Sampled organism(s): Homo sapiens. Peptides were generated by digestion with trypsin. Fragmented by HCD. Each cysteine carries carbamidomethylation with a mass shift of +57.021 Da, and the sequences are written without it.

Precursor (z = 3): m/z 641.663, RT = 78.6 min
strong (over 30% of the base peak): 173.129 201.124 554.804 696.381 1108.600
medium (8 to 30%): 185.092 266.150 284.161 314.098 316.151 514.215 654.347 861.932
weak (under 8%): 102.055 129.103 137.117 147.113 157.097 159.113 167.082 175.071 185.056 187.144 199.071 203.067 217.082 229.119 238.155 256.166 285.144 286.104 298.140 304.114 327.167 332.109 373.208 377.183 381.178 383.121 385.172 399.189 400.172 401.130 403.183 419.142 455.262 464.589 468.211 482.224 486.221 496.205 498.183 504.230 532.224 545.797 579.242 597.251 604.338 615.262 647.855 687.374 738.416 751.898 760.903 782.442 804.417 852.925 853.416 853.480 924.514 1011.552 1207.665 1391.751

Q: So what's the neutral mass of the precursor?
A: 1921.967 Da, where the mass equals 3 times (m/z − 1.00728).

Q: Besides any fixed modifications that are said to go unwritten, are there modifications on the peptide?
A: No modifications to list.

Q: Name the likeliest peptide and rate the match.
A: SLDSEPSVPSAAKPPSPEK [almost certain]

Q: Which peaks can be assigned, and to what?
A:
- y1 +K, 147.113
- y3 +PE, 373.208
- y6 +PPS, 654.347
- y7 +K, 782.442
- y8 +A, 853.480
- y9 +A, 924.514
- y10 +S, 1011.552
- y11 +P, 1108.600
- y11^2, 554.804
- y12 +V, 1207.665
- y12^2, 604.338
- y13^2 +S, 647.855
- y14 +P, 1391.751
- y14^2, 696.381
- y15^2 +E, 760.903
- y16^2 +S, 804.417
- y17^2 +D, 861.932
- b2 +SL, 201.124
- b3 +D, 316.151
- b4 +S, 403.183
- b5 +E, 532.224
- y1-H2O, 129.103
- y11-H2O^2, 545.797
- y14-H2O^2, 687.374
- y15-H2O^2, 751.898
- y17-H2O^2, 852.925
- y17-NH3^2, 853.416
- b3-H2O, 298.140
- b4-H2O, 385.172
- b5-H2O, 514.215
- a2, 173.129
- a5, 504.230
- PS-CO internal, 157.097
- PS-H2O internal, 167.082
- DS-CO internal, 175.071
- DS-H2O internal, 185.056
- PS internal, 185.092
- SE-H2O internal, 199.071
- DS internal, 203.067
- SE internal, 217.082
- LD internal, 229.119
- PSV-H2O internal, 266.150
- PSV internal, 284.161
- DSE-H2O internal, 314.098
- PSAA internal, 327.167
- DSE internal, 332.109
- PSAAK internal, 455.262
- E immonium, 102.055

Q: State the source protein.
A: Pogo transposable element with ZNF domain (POGZ, Q7Z3K3), residues 410 to 428.

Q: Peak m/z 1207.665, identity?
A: The peak at m/z 1207.665 belongs to y12, i.e. the last 12 residues (VPSAAKPPSPEK), charge 1+.

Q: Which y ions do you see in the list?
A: y1, y3, y6, y7, y8, y9, y10, y11, y12, y13, y14, y15, y16 and y17.

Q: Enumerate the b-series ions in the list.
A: b2, b3, b4 and b5.